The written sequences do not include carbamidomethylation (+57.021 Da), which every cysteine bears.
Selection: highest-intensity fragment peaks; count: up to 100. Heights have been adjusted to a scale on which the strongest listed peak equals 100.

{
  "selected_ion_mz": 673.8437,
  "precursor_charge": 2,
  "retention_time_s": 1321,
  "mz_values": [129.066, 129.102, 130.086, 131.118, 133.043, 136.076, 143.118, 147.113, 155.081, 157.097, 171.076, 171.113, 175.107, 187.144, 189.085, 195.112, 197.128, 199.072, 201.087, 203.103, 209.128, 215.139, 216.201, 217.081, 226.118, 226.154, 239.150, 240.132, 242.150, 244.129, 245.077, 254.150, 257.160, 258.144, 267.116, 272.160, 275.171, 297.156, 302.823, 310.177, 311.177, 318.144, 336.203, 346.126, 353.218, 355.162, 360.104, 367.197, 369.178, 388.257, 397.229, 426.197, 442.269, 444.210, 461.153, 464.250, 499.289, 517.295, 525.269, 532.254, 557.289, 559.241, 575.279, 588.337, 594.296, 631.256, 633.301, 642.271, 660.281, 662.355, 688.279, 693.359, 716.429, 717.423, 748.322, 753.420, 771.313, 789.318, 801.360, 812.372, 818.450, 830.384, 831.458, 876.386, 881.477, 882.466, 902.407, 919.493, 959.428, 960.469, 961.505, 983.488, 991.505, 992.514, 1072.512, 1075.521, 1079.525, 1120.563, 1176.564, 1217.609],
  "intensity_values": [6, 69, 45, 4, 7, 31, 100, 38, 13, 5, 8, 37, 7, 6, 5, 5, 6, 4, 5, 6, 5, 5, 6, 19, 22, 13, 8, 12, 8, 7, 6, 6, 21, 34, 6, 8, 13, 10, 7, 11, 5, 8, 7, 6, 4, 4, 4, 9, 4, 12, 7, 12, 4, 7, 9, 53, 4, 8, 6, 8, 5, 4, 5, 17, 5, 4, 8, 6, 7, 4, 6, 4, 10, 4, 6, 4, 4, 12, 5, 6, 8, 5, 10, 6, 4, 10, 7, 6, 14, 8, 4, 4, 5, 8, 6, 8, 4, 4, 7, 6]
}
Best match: GLTDEDKAEIQK
Posterior probability: 99%
Modified residues: none
Theoretical neutral mass: 1345.6725 Da
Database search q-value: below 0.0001
Protein match: Exported protein (PMI1297, B4EVY8)
Neutral mass: 1345.673 Da
Assignments:
m/z 129.102: y1-H2O
m/z 130.086: y1-NH3
m/z 143.118: a2
m/z 147.113: y1
m/z 171.113: b2
m/z 254.150: b3-H2O
m/z 257.160: y2-H2O
m/z 258.144: y2-NH3
m/z 272.160: b3
m/z 275.171: y2
m/z 346.126: TDE internal
m/z 360.104: DED internal
m/z 369.178: b4-H2O
m/z 388.257: y3
m/z 442.269: KAEI internal
m/z 444.210: EDKA internal
m/z 461.153: TDED internal
m/z 499.289: y4-H2O
m/z 517.295: y4
m/z 588.337: y5
m/z 631.256: b6
m/z 716.429: y6
m/z 812.372: b8-H2O
m/z 830.384: b8
m/z 831.458: y7
m/z 959.428: b9
m/z 1072.512: b10
m/z 1075.521: y9
m/z 1176.564: y10
Likely co-fragmented peptide: KPQAEVVEPGYK (2+), giving b2 226.154, y2 310.177, y3 367.197, y4 464.250, b8 881.477, y9 991.505

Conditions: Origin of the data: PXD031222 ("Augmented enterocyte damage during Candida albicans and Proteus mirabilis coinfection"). Organisms in this study: Candida albicans and Proteus mirabilis HI4320. The study asks why coinfection of enterocytes with Candida albicans and Proteus mirabilis causes more host cell damage than either microbe alone. For proteomics, P. mirabilis was grown in plain cell culture medium (KBM) or in Candida-conditioned KBM (CCM) for 5 h. Bacterial pellets (proteome) and supernatants (secretome) were analysed to compare hemolysin HpmA abundance. Sample conditions: strain: HI4320; medium: KBM cell culture medium; treatment: none (unconditioned medium); time: 5 h. The proteins were cleaved with trypsin. MS/MS acquired on Q Exactive HF.